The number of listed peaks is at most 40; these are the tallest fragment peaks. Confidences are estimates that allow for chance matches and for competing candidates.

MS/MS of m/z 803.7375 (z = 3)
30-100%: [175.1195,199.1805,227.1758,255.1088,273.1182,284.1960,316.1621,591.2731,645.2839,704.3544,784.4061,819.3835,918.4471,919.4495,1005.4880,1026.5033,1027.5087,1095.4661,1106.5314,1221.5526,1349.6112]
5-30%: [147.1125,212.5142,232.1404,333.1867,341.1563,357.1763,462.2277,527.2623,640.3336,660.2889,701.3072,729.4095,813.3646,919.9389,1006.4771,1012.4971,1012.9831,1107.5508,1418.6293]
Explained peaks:
y1: 175.1195
y5: 527.2623
y8: 784.4061
y16²⁺: 813.3646
y18²⁺: 919.4495
y20²⁺: 1012.4971
b3: 273.1182
b3-H2O: 255.1088
b21-NH3²⁺: 1005.4880
Sequences that fit: {"NGTISVVLGGDH(cam)SM(ox)AIGSISGHAR": "very low, 35%"}
Observed mass: 2408.191 Da

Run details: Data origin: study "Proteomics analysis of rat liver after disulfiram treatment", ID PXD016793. Origin (species): Rattus norvegicus. Sample details: strain: Sprague-Dawley; material: liver; treatment: none (standard diet alone); dose: 0 mg/kg body weight; medium: standard diet; time: 12 weeks. Proteins were subjected to digestion with trypsin. The mass spectrometer used was Q Exactive, with HCD as the fragmentation method.